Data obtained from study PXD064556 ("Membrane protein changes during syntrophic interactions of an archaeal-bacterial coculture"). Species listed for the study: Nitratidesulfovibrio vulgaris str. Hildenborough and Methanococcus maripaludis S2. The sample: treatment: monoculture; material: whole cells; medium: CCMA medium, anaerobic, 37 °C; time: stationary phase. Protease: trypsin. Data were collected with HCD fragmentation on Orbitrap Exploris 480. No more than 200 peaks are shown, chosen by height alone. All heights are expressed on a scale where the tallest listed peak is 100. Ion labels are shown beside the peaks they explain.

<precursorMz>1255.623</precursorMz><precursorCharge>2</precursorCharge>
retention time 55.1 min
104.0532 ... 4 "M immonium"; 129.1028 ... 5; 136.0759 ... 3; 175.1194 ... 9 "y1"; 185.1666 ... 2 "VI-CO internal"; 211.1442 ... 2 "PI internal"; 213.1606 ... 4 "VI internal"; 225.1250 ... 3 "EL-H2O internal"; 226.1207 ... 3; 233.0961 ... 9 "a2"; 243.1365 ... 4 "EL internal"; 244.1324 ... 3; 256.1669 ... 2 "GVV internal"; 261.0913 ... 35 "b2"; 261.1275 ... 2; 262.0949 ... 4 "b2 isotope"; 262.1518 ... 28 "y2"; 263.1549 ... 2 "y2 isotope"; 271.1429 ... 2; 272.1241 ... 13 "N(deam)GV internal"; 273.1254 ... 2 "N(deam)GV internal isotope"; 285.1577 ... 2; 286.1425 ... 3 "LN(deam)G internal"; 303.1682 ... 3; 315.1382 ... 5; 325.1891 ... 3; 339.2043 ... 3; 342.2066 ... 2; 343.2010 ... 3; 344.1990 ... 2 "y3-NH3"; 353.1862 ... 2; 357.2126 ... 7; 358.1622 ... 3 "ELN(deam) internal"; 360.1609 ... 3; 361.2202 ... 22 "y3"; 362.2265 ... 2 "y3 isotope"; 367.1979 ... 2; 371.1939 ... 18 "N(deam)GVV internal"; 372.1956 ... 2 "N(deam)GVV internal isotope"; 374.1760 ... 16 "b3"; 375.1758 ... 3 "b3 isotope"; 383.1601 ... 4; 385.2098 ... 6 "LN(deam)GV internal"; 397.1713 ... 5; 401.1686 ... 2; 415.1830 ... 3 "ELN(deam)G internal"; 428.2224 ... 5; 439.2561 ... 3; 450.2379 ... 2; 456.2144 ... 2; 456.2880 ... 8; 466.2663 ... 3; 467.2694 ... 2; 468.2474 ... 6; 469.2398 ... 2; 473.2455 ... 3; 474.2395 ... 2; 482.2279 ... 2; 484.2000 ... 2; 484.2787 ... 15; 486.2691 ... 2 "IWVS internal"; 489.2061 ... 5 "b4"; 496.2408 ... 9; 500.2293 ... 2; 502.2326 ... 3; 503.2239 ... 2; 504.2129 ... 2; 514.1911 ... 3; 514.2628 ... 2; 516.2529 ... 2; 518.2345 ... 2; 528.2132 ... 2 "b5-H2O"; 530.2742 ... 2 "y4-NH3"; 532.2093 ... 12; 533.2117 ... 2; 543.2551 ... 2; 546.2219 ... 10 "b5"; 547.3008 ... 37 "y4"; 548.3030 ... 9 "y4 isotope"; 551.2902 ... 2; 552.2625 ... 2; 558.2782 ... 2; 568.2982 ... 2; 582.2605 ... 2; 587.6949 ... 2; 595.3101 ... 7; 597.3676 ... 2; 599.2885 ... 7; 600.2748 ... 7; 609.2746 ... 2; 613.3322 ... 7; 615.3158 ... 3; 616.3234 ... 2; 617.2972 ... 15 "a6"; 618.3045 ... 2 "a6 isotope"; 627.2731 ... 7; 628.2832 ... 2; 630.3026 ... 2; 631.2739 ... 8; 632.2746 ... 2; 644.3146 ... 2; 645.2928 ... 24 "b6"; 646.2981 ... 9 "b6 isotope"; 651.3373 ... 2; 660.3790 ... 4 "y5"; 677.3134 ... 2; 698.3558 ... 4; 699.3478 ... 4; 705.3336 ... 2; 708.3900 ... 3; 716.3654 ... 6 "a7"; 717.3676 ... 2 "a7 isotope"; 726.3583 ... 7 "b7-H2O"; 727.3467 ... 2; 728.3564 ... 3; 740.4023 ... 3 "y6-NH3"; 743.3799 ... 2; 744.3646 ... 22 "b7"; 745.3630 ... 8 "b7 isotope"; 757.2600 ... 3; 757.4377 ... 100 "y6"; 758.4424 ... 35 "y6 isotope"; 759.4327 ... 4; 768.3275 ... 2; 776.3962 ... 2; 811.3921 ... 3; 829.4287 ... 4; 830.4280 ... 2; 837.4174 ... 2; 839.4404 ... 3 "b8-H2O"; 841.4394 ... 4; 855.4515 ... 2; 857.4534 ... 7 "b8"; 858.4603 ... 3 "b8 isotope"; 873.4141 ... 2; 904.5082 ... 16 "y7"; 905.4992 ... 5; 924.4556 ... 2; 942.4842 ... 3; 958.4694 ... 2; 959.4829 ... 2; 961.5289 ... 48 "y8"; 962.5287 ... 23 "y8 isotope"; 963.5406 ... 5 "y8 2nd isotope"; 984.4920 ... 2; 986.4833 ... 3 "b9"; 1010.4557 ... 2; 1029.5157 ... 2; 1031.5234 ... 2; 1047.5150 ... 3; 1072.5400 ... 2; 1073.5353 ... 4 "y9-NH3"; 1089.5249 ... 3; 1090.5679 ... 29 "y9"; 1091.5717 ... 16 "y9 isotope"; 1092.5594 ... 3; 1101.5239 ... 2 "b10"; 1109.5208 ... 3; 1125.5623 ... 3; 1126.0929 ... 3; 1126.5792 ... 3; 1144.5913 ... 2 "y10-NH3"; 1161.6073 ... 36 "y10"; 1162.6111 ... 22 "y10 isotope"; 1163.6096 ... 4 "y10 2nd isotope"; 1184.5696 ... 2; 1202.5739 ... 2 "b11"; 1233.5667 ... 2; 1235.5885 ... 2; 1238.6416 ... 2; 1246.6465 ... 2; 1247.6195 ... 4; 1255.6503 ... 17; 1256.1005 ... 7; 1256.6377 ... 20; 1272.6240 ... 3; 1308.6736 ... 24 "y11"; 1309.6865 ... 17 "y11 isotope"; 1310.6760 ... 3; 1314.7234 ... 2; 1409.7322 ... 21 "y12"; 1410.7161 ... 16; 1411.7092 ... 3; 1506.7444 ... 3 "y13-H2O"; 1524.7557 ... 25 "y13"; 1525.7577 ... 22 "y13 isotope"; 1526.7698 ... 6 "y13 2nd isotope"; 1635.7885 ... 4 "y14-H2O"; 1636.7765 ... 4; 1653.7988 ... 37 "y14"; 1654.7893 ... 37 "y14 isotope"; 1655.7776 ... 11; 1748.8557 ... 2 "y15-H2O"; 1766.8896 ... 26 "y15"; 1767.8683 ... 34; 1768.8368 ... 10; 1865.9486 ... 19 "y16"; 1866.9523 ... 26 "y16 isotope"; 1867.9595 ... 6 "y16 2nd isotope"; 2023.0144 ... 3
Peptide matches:
* MELN(deam)GVVIEDTFAEGFPIWVSR (secure)
Modifications: deamidation on N4
Chemical formula: C115H172N26O35S
Theoretical neutral mass: 2509.2199 Da
Explained intensity: 68%
Bond coverage: 20 of 21
Protein's organism: Methanococcus maripaludis
Precursor neutral mass: 2509.231 Da
Residues the ladder does not order: M1-E2